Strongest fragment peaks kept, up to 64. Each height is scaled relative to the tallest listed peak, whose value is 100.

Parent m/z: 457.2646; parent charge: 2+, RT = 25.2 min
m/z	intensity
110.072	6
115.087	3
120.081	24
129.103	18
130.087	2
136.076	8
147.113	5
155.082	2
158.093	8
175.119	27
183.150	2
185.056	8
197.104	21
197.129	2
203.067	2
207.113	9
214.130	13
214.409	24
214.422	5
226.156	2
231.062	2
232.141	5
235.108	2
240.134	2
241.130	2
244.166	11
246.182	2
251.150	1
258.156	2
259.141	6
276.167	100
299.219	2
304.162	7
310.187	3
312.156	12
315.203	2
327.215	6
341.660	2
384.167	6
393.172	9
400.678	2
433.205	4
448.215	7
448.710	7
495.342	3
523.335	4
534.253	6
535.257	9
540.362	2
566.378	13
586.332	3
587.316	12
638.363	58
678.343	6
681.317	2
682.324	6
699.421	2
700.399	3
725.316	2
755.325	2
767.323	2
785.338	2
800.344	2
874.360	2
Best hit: GRIPVN(+0.98)TR (0.99)
PTMs: deamidation on N6
Calculated monoisotopic mass: 912.5141 Da
Precursor mass error: +0.6 ppm
Intensity explained: 52%
Taxon: Homo sapiens
Observed mass: 912.515 Da
Matched peaks:
y1-17: 158.093
y1: 175.119
b2-17: 197.104
internal PV: 197.129
b2: 214.130
y2-18: 258.156
y2-17: 259.141
y2: 276.167
a3: 299.219
b3-17: 310.187
internal PVN(+0.98): 312.156
b3: 327.215
a5: 495.342
b5: 523.335
y5: 587.316
b6: 638.363
y6: 700.399

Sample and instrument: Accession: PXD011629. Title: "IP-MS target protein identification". Sample conditions: material: SDS-PAGE gel band of immunoprecipitate; treatment: immunoprecipitation with monoclonal antibody; extract: antibody pull-down, in-gel digest. Proteolysis was carried out with trypsin. Fragmentation method: HCD.